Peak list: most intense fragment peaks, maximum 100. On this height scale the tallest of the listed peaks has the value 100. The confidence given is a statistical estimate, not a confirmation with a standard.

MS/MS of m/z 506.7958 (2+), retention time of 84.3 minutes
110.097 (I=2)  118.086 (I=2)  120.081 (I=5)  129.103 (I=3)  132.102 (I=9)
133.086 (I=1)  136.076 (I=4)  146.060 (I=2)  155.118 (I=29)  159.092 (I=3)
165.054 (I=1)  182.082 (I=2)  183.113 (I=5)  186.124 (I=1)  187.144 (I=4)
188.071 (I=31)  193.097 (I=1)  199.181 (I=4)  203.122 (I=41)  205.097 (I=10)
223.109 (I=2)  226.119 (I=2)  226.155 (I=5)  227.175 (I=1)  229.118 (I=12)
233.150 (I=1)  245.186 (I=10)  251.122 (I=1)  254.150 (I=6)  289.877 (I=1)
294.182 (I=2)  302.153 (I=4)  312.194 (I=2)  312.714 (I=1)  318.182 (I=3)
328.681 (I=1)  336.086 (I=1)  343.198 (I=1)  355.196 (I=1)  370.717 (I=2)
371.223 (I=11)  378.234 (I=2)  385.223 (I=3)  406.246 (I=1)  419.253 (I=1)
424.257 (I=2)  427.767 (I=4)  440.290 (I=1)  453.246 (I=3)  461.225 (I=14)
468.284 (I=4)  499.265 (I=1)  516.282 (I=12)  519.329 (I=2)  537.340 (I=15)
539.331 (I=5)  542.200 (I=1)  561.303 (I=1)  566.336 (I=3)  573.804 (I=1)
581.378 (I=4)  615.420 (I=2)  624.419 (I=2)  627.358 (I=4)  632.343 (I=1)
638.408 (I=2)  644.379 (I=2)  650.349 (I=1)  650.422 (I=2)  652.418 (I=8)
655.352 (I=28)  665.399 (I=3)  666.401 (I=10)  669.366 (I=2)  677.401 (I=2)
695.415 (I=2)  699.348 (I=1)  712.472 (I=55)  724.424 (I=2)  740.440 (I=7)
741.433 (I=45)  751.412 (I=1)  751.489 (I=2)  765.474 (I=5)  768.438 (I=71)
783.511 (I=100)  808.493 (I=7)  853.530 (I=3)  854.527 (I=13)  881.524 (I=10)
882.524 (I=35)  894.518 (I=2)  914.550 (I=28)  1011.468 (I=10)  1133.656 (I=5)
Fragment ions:
imm. W	159.09
y1	205.10
b3-18	254.15
y2	318.18
y6^2	371.22
y7-17^2	419.25
y7^2	427.77
y4	516.28
y5-17	627.36
y5	644.38
b7-18	677.40
b7	695.42
y6	741.43
b8	808.49
y7	854.53
Rank 1: GTIPKPTLW
Confidence: 60%
Competing matches: GTLPKPTLW, probability 40%
I/L variants: identical fragment masses.
Observed mass: 1011.577 Da
Looks chimeric with: VMAPRTLLL [z=2] - y1 132.10, y2 245.19, b3 302.15, y5 615.42, y6 712.47, y7 783.51, b8 882.52, y8 914.55

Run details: In terms of species, the sample is from Homo sapiens. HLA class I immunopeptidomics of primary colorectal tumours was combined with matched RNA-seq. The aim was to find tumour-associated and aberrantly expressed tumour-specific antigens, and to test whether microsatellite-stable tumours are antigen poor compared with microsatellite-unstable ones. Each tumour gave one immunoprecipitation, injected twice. Sample conditions: material: primary tumor tissue (colon); clinical group: colorectal adenocarcinoma; extract: HLA class I peptides (W6/32 immunoprecipitation). The spectra come from peptides that were not subjected to protease digestion. Spectra were acquired on Orbitrap Ascend.